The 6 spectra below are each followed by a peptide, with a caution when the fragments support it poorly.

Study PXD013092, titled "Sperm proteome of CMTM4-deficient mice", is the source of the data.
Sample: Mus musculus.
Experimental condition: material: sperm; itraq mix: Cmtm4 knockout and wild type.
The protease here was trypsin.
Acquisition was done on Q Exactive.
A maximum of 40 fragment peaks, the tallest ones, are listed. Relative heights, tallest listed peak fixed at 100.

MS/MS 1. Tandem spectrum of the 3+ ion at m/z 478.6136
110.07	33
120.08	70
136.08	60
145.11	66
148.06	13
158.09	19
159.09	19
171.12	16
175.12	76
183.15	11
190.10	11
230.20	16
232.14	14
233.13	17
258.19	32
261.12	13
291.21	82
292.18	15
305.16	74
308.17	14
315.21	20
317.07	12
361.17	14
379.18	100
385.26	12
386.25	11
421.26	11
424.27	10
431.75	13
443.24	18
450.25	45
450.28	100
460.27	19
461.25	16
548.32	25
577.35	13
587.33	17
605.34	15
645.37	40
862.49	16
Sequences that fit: not identified

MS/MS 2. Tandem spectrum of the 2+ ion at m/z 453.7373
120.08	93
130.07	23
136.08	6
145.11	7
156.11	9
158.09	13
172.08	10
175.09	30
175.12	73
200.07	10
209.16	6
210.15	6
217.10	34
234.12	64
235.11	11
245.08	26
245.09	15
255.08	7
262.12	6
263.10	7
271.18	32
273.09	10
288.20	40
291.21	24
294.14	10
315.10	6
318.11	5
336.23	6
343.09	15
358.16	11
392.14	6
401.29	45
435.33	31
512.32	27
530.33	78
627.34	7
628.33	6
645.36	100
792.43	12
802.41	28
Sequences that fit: unassigned

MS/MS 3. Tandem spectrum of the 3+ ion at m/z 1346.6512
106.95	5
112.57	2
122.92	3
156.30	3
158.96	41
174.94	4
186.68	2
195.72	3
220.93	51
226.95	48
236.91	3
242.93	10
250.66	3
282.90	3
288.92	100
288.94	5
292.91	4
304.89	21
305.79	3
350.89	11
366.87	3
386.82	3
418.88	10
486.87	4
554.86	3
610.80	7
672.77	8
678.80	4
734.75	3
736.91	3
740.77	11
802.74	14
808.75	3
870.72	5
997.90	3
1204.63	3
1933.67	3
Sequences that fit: unidentified

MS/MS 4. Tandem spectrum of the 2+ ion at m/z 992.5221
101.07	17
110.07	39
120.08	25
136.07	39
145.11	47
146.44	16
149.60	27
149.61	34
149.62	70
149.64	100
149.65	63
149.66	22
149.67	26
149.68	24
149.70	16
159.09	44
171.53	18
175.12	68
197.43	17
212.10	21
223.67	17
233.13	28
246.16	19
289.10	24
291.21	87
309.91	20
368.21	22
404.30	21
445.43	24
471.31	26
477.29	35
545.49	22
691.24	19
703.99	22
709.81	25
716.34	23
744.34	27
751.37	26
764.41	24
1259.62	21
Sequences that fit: no peptide assigned

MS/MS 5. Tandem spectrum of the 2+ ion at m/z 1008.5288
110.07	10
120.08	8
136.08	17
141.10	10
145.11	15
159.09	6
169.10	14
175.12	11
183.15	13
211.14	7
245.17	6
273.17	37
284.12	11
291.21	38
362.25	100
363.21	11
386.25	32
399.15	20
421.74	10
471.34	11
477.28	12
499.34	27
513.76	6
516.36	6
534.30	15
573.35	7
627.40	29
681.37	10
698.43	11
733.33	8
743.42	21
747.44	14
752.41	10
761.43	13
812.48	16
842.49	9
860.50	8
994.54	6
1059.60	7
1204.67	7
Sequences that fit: none found

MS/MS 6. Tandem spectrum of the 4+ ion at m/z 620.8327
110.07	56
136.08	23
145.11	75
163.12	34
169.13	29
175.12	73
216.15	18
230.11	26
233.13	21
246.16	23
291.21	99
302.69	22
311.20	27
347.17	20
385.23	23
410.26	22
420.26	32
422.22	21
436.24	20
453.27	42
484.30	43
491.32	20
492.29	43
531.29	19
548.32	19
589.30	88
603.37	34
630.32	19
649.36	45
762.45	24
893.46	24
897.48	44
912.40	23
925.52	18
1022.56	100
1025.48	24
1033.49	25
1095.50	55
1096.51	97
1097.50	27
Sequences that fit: unknown